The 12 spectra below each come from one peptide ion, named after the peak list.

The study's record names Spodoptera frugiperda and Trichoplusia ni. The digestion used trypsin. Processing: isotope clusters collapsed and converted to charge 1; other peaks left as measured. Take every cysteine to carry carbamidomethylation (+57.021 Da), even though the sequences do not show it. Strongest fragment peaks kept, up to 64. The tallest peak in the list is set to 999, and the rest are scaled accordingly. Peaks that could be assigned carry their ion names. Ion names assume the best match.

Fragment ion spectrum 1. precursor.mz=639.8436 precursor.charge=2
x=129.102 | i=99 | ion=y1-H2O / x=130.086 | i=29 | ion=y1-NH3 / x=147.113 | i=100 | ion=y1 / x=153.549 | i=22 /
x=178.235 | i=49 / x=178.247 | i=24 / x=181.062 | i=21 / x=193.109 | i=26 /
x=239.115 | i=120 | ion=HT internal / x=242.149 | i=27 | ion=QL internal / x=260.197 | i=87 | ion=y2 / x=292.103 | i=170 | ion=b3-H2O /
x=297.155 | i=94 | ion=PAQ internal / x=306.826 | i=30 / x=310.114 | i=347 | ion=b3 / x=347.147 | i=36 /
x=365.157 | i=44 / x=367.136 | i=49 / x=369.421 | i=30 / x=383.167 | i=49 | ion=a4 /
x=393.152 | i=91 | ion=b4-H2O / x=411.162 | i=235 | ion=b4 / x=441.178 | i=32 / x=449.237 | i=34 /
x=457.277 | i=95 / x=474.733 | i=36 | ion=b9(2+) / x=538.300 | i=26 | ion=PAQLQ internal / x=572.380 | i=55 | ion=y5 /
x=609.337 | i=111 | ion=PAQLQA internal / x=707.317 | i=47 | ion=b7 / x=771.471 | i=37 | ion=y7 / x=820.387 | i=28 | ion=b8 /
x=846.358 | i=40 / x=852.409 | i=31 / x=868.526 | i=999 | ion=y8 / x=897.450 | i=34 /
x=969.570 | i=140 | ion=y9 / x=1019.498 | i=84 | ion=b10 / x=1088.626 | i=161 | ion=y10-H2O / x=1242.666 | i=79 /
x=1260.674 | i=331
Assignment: GDHTPAQLQALK
How sure: very strong
Intensity explained: 76%; Bond coverage: 8 of 11

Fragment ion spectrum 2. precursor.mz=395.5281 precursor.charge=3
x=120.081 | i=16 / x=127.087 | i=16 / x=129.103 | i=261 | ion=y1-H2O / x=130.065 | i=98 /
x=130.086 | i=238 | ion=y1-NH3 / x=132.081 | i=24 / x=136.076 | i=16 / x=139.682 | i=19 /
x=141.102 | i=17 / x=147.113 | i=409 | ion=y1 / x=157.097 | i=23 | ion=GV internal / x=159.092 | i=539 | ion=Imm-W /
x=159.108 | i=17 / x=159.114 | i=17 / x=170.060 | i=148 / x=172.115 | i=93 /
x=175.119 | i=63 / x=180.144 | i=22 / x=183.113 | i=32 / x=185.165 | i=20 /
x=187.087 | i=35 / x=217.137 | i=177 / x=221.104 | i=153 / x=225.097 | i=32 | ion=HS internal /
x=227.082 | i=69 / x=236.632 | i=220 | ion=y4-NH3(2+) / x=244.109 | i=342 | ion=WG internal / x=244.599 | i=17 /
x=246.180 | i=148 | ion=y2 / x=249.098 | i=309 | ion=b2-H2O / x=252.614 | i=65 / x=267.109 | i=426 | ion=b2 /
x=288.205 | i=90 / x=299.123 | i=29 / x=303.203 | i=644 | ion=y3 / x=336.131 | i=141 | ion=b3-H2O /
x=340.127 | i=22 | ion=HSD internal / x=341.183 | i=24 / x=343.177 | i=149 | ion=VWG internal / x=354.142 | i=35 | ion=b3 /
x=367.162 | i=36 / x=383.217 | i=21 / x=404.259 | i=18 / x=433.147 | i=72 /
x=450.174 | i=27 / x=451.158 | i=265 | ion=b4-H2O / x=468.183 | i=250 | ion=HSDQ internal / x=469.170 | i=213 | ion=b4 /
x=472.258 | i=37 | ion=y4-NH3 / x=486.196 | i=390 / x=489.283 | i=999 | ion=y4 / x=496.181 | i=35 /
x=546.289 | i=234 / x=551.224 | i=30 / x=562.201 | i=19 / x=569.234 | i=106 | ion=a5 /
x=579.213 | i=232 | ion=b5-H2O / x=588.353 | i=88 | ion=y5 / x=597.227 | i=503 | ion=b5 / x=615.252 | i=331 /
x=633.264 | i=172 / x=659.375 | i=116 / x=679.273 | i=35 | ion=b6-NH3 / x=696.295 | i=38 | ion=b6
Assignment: EHSDQVWGVK
How sure: very strong
Intensity explained: 71%; Bond coverage: 8 of 9

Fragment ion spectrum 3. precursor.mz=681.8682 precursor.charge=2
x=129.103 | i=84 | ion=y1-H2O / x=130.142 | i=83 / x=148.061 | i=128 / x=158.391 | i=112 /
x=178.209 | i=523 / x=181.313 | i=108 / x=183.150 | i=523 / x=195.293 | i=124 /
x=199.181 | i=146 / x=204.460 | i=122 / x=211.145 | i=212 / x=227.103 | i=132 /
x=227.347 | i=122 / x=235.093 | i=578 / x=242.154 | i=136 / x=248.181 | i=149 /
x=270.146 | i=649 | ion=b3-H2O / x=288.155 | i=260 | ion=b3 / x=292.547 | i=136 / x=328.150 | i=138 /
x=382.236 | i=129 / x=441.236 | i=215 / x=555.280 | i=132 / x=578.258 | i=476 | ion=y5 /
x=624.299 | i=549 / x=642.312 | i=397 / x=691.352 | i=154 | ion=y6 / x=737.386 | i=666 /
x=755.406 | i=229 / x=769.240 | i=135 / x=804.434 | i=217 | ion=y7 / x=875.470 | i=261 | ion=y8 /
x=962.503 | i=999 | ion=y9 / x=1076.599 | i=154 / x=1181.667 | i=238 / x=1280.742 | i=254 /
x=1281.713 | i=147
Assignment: SSLLSALLGEMNK
How sure: very strong
Intensity explained: 32%; Bond coverage: 6 of 12

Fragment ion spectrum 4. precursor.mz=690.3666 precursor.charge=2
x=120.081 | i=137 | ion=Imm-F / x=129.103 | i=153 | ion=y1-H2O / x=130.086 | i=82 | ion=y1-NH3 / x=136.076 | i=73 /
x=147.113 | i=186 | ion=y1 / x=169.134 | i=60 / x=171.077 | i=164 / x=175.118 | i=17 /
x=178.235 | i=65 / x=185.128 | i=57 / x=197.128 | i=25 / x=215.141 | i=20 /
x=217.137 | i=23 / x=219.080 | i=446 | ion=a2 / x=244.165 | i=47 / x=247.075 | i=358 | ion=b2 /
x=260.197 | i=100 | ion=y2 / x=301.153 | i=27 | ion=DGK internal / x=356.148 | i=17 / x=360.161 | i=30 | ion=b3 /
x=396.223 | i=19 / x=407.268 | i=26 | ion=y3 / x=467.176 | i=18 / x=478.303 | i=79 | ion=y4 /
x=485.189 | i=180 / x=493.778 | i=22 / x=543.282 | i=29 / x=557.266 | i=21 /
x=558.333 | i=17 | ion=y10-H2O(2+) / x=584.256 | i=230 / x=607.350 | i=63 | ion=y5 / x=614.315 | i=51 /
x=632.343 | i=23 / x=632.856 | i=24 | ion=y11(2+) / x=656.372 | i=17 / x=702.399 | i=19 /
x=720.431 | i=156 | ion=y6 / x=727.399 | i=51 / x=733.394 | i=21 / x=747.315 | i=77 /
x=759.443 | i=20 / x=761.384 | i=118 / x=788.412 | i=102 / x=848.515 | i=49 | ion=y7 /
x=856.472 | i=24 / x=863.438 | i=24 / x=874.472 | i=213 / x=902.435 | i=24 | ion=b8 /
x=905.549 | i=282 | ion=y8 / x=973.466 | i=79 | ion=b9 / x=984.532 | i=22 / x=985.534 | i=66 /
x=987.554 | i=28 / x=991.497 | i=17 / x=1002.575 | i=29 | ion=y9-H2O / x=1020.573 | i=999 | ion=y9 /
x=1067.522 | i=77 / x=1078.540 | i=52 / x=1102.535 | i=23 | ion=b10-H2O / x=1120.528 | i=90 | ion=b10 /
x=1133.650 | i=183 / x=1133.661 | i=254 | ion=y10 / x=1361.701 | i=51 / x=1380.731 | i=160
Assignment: DMLDGKLEAFIK
How sure: very strong
Intensity explained: 60%; Bond coverage: 11 of 11

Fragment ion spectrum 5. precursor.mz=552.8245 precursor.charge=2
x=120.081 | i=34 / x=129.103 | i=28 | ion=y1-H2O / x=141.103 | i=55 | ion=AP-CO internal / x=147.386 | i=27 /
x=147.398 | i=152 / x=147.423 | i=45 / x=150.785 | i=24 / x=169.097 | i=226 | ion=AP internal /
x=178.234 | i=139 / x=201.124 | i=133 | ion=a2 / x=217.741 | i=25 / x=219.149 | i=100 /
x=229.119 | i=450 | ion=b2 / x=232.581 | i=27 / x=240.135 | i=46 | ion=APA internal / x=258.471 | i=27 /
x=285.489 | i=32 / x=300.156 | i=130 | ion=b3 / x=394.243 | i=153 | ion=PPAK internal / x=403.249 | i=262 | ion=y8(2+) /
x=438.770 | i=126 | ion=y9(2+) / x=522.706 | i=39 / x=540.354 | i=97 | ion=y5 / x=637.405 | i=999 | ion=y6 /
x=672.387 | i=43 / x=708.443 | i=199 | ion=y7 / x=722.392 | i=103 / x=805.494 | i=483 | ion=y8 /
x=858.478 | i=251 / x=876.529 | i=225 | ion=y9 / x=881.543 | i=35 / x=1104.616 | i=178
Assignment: VEAPAPPAKPK
How sure: very strong
Intensity explained: 74%; Bond coverage: 5 of 10

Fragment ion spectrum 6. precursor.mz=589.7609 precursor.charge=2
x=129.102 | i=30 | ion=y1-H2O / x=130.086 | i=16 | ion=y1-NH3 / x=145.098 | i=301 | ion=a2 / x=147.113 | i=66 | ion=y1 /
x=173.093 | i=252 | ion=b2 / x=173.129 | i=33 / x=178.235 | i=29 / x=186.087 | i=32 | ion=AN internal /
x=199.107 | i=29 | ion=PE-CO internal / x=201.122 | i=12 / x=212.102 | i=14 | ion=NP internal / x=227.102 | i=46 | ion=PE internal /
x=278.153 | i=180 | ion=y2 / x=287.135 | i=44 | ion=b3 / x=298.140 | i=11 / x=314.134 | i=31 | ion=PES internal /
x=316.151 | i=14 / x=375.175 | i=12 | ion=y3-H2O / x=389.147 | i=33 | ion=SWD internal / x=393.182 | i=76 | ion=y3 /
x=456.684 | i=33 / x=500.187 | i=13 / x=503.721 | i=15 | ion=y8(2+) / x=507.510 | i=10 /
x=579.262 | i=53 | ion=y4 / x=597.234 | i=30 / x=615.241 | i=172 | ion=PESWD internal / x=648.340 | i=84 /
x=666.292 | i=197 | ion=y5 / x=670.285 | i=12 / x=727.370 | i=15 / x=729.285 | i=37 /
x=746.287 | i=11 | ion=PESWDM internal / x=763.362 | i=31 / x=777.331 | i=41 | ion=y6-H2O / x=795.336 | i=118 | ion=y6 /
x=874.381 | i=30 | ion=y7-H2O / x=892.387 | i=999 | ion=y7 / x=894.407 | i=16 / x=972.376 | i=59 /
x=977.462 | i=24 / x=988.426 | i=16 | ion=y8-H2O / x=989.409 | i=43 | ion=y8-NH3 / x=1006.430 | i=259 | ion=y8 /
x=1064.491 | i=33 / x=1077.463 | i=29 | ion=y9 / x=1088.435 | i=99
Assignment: TANPESWDMK
How sure: very strong
Intensity explained: 84%; Bond coverage: 9 of 9

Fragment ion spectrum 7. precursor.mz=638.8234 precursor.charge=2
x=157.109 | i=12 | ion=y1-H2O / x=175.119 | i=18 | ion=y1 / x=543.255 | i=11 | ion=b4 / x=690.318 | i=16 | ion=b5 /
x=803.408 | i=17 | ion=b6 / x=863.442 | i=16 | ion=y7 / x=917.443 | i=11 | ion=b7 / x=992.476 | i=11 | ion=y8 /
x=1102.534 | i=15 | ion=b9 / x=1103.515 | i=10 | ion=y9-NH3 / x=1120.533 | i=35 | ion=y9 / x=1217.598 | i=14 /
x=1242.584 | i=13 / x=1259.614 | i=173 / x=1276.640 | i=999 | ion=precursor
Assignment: RQEEFINANR
How sure: strong
Intensity explained: 85%; Bond coverage: 8 of 9

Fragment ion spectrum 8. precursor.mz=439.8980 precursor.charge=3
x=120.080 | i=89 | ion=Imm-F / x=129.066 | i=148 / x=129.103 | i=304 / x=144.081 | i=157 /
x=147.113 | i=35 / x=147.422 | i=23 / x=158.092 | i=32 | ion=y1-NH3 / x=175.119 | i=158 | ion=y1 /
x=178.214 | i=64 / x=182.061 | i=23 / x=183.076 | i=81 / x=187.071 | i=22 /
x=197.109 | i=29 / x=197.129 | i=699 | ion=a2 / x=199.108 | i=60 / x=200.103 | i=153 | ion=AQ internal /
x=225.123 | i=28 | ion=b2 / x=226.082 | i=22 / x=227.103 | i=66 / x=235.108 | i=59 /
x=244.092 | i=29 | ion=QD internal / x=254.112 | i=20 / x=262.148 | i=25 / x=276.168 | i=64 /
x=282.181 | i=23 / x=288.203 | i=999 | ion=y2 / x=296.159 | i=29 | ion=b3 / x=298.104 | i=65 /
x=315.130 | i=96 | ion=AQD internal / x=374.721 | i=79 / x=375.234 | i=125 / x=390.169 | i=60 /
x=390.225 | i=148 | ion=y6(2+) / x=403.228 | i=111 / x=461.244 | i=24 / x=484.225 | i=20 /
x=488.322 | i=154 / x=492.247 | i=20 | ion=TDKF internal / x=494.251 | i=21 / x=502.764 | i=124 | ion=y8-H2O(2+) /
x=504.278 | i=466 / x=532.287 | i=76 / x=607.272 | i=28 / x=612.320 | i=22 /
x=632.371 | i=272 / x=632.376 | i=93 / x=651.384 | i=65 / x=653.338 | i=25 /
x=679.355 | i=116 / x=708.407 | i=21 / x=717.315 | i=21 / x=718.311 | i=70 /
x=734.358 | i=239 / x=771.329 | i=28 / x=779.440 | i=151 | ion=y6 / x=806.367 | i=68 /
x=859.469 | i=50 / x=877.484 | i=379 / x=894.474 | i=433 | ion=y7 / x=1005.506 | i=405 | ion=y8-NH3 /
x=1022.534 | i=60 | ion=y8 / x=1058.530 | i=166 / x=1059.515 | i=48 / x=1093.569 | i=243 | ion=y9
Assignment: (pyro)-QLAQDTDKFLR
How sure: very strong
Intensity explained: 48%; Bond coverage: 6 of 10

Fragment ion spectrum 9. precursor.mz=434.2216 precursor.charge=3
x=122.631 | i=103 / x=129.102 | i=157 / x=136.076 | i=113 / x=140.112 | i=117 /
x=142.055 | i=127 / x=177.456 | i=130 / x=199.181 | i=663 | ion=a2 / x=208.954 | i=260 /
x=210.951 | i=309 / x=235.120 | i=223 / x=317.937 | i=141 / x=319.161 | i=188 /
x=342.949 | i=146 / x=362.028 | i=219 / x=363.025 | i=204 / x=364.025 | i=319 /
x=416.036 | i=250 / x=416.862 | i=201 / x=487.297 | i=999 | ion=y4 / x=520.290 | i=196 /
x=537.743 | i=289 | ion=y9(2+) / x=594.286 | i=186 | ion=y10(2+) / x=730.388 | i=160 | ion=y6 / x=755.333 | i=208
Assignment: LIDNDENPSKR
How sure: strong
Intensity explained: 39%; Bond coverage: 4 of 10

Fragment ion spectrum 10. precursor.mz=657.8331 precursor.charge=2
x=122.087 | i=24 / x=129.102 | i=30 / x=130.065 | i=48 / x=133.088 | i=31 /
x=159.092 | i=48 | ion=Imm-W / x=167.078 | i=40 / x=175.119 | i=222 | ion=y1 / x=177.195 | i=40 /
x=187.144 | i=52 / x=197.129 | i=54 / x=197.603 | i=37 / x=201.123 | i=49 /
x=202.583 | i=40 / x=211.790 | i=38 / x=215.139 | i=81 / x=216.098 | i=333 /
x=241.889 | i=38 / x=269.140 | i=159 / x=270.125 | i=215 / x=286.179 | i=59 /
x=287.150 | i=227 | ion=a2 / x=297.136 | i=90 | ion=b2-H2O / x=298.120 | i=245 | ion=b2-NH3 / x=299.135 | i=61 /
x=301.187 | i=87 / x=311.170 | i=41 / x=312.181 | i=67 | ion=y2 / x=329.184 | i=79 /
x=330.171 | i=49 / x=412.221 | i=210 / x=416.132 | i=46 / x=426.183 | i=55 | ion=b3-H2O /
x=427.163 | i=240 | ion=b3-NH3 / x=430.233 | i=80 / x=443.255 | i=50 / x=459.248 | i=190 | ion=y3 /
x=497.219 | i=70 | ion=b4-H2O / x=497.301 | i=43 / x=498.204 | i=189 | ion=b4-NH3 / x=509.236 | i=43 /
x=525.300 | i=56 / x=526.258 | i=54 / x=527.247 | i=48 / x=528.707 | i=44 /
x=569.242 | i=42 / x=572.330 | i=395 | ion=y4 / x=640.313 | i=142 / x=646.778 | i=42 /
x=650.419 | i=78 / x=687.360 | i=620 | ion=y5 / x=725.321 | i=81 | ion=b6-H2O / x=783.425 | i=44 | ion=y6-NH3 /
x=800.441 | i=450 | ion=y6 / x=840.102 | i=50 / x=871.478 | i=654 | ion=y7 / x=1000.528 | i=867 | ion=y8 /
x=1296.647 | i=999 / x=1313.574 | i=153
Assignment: QWEALDIFHR
How sure: very strong
Intensity explained: 55%; Bond coverage: 8 of 9

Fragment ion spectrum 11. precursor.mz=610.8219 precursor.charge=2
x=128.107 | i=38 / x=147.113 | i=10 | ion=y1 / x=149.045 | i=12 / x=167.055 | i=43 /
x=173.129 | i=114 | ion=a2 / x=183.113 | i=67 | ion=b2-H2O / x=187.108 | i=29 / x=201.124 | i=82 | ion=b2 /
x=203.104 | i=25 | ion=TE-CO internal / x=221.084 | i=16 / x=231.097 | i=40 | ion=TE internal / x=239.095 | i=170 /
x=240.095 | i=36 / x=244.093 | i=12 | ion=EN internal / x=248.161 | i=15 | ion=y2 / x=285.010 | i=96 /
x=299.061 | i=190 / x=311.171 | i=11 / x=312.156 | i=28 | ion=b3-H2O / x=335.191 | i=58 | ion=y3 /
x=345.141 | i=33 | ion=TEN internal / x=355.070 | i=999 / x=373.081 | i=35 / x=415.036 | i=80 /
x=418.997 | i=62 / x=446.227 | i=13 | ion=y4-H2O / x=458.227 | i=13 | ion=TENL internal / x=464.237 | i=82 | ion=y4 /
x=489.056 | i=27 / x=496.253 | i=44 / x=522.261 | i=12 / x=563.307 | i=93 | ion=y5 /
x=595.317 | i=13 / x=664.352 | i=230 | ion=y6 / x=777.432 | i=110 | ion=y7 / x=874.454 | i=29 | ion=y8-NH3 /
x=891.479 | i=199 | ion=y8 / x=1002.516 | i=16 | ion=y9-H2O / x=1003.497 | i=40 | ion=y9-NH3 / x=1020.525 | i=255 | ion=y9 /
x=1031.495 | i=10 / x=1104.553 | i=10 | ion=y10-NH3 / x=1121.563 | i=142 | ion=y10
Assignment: VTENLTVESTK
How sure: very strong
Intensity explained: 47%; Bond coverage: 10 of 10

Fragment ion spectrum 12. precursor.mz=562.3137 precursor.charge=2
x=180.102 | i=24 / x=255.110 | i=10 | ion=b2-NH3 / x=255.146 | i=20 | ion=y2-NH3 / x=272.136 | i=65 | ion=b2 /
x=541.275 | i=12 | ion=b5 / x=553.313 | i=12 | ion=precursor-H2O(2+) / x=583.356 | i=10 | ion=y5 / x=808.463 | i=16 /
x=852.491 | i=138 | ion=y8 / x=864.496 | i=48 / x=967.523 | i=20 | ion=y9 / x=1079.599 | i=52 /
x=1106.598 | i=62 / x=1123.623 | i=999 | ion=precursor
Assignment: RDPTAPITPR
How sure: strong
Intensity explained: 87%; Bond coverage: 3 of 9